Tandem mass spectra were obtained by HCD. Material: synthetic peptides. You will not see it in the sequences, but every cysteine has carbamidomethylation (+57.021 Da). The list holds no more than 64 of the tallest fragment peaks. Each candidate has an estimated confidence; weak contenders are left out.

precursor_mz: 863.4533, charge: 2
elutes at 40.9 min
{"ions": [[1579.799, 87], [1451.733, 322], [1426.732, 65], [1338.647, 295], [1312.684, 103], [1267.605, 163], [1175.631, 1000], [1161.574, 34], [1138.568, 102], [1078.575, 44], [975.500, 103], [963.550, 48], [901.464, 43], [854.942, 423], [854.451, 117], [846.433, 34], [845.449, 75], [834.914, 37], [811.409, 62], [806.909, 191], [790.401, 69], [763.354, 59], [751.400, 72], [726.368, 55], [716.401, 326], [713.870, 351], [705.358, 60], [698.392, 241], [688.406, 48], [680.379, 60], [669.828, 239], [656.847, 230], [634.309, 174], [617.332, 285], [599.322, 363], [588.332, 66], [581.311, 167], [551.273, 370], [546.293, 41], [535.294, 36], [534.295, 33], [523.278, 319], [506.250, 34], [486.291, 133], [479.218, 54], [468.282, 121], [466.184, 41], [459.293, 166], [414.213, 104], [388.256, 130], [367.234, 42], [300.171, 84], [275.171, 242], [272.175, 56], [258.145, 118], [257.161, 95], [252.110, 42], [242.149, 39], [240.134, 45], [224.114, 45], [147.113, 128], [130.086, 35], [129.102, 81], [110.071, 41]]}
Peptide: IWNHPDVLYEALQK
Reliability: very strong
Other possibilities: nothing close
Mods: none | Chemical formula: C81H120N20O22 | Calculated monoisotopic mass: 1724.8886 Da | Mass error: +2.0 ppm | Precursor neutral mass: 1724.892 Da
What each peak is:
110.071,immonium H
129.102,y1-H2O
130.086,y1-NH3
147.113,y1
224.114,int NH-CO
242.149,int LQ
252.110,int NH
257.161,y2-H2O
258.145,y2-NH3
272.175,a2
275.171,y2
300.171,b2
388.256,y3
414.213,b3
459.293,y4
523.278,a4
551.273,b4
588.332,y5
634.309,b10^2+
656.847,y11^2+
669.828,b11^2+
705.358,y12-NH3^2+
713.870,y12^2+
726.368,b12^2+
751.400,y6
763.354,b6
790.401,b13^2+
806.909,y13^2+
854.451,precursor-H2O^2+
854.942,precursor-NH3^2+
963.550,y8
975.500,b8
1078.575,y9
1138.568,b9
1175.631,y10
1267.605,b10
1312.684,y11
1338.647,b11
1426.732,y12
1451.733,b12
1579.799,b13